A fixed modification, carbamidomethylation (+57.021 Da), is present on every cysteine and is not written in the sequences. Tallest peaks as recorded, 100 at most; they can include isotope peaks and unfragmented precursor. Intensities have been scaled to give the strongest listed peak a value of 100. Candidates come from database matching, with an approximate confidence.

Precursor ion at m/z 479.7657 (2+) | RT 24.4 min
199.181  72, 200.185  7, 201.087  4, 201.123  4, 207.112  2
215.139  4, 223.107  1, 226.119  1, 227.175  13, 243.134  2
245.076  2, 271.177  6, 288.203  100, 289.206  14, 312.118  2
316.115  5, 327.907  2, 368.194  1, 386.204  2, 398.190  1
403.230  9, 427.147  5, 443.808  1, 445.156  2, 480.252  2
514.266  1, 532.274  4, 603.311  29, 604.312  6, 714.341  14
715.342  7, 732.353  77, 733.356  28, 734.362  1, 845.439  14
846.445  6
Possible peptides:
  LLEGEEIR (confidence 0.99)
Chemical formula: C41H71N11O15
Calculated mass: 957.5131 Da
Precursor error: +3.9 ppm
Matched intensity: 90%
Bonds covered: 4 of 7
Neutral mass: 957.517 Da
Ion assignments: 288.20 = y2, 603.31 = y5, 732.35 = y6, 845.44 = y7, 227.18 = b2, 271.18 = y2-NH3, 714.34 = y6-H2O, 199.18 = a2, 215.14 = LE-CO internal, 243.13 = LE internal, 316.12 = EGE internal, 445.16 = EGEE internal, 200.19 = a2 isotope, 289.21 = y2 isotope, 604.31 = y5 isotope, 715.34 = y6-H2O isotope, 733.36 = y6 isotope, 734.36 = y6 2nd isotope, 846.45 = y7 isotope

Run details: The enzyme used for digestion was trypsin. Spectra were recorded on Q Exactive using HCD fragmentation.